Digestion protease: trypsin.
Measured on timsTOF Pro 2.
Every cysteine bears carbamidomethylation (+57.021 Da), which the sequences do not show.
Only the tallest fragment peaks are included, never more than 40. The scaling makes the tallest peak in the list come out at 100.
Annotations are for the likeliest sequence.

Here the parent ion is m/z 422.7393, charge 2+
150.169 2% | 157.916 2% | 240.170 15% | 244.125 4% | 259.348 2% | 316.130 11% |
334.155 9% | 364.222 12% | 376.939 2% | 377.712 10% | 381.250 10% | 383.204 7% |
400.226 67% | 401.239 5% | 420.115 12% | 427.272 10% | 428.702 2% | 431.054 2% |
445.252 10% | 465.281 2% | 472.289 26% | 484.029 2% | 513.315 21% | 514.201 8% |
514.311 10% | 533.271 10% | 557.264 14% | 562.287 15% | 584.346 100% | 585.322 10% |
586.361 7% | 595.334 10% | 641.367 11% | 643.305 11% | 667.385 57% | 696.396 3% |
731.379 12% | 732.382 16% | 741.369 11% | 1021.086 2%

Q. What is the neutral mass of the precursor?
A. The neutral mass is 843.464 Da, from (m/z − 1.00728) × 2.

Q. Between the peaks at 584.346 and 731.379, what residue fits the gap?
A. The peaks are 147.033 apart, matching methionine (M) with oxidation with residue mass 147.035.

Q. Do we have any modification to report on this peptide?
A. Yes. Reportable: oxidation on M2.

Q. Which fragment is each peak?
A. 400.23 = y3 +PQR, 584.35 = y5 +AI, 731.38 = y6 +M(+15.99), 383.20 = y3-NH3, 667.39 = y6-CH4SO

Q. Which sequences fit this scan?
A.
#1 LM(+15.99)AIPQR (99%)

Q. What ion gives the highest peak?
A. It is y5 at m/z 584.346: the last 5 residues (AIPQR), charge 1+.

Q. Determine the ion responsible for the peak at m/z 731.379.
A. m/z 731.379 = y6; the last 6 residues (MAIPQR), charge 1+.

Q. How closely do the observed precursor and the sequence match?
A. Error in ppm: +0.5 (calculated m/z 422.7391).